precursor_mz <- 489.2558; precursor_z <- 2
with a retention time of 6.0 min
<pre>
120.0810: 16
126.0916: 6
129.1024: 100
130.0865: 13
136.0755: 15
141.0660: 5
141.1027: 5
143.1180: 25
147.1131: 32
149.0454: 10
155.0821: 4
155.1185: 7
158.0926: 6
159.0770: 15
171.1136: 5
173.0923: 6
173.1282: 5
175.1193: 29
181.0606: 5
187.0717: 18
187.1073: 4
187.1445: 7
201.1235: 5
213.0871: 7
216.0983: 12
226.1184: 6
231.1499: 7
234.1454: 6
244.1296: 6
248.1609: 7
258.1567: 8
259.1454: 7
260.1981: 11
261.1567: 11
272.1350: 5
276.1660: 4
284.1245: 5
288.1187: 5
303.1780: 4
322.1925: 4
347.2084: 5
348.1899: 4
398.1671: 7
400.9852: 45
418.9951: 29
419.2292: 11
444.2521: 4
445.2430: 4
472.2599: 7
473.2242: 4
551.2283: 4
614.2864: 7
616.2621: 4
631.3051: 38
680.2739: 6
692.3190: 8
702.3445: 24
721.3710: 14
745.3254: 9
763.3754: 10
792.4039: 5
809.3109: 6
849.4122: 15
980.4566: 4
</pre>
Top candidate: KFAPDANSK
Posterior probability: 99%
Modifications: none; Chemical formula: C43H68N12O14; Monoisotopic mass: 976.4978 Da; Matched intensity: 41%; Backbone bonds with an ion: 7 of 8; Cleavage: one end was not made by the enzyme
Peaks accounted for:
<pre>
120.0810: 16 = imm. F
126.0916: 6 = none
129.1024: 100 = y1-H2O
130.0865: 13 = y1-NH3
136.0755: 15 = none
141.0660: 5 = none
141.1027: 5 = none
143.1180: 25 = none
147.1131: 32 = y1
149.0454: 10 = none
155.0821: 4 = none
155.1185: 7 = none
158.0926: 6 = none
159.0770: 15 = none
171.1136: 5 = none
173.0923: 6 = none
173.1282: 5 = none
175.1193: 29 = none
181.0606: 5 = none
187.0717: 18 = none
187.1073: 4 = none
187.1445: 7 = none
201.1235: 5 = none
213.0871: 7 = none
216.0983: 12 = none
226.1184: 6 = none
231.1499: 7 = none
234.1454: 6 = y2
244.1296: 6 = none
248.1609: 7 = none
258.1567: 8 = b2-H2O
259.1454: 7 = b2-NH3
260.1981: 11 = none
261.1567: 11 = none
272.1350: 5 = none
276.1660: 4 = none
284.1245: 5 = int. APD
288.1187: 5 = none
303.1780: 4 = none
322.1925: 4 = none
347.2084: 5 = b3
348.1899: 4 = y3
398.1671: 7 = int. PDAN
400.9852: 45 = none
418.9951: 29 = none
419.2292: 11 = y4
444.2521: 4 = none
445.2430: 4 = none
472.2599: 7 = none
473.2242: 4 = none
551.2283: 4 = none
614.2864: 7 = y6-NH3
616.2621: 4 = none
631.3051: 38 = y6
680.2739: 6 = none
692.3190: 8 = none
702.3445: 24 = y7
721.3710: 14 = none
745.3254: 9 = none
763.3754: 10 = none
792.4039: 5 = none
809.3109: 6 = none
849.4122: 15 = y8
980.4566: 4 = none
</pre>

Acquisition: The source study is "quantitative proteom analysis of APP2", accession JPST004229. Species: Arabidopsis thaliana. The protease used was trypsin. These are HCD spectra acquired on Orbitrap Exploris 480.